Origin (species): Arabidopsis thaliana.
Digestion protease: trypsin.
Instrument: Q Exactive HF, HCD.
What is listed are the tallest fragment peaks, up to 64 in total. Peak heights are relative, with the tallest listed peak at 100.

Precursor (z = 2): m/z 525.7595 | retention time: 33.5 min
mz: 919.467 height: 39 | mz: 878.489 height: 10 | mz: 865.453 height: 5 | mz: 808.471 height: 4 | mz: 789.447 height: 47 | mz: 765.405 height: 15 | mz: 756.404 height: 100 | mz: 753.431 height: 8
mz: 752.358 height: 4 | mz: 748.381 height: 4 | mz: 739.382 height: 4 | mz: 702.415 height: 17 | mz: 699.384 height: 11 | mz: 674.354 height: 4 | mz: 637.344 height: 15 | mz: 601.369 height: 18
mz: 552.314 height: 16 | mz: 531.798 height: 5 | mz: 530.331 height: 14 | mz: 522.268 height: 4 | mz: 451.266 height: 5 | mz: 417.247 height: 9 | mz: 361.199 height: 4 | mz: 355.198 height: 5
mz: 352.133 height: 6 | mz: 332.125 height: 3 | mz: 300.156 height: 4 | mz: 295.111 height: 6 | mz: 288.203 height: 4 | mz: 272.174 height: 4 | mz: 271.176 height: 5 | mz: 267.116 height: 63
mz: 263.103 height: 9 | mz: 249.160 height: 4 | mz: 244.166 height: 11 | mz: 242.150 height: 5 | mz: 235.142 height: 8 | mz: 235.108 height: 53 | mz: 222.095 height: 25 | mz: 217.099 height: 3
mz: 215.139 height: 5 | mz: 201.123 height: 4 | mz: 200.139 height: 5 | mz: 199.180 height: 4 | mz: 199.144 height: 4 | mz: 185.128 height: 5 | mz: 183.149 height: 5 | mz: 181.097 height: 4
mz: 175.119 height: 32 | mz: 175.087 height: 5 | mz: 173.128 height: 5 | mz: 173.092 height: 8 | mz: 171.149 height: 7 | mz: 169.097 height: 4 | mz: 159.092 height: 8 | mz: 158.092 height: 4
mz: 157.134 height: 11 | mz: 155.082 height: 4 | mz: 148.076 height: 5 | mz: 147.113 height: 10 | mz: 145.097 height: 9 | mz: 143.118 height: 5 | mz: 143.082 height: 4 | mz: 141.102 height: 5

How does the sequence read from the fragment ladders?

Taking the precursor at m/z 525.7595 with its charge of 2+, we get a neutral mass of 1049.504 Da.

y fragments, read from the C-terminus, starting with one water and one proton (19.018):
y1 175.119: +156.101 = R
y2 288.203: +113.084 = L/I
y3 451.266: +163.063 = Y
y4 552.314: +101.048 = T
y5 699.384: +147.070 = F
y6 756.404: +57.020 = G
y7 919.467: +163.063 = Y
How far from the last y ion to MH+? 131.04 = M

b ladder as read from the N-terminus, with a proton (1.007) as the base:
b2 295.111: +294.104 = a gap (could be F + M(+15.99), or M + Y, in either order)
b3 352.133: +57.022 = G

Answer: the peptide is MYGFTYLR, with calculated mass 1049.500 Da. These steps cannot tell L from I.

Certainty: 99%
Annotated peaks: {"y1-NH3": 158.092, "y1": 175.119, "a2": 267.116, "y2-NH3": 271.176, "y2": 288.203, "b2": 295.111, "b3": 352.133, "y3": 451.266, "y4": 552.314, "y5": 699.384, "y6-NH3": 739.382, "y6": 756.404, "y7": 919.467}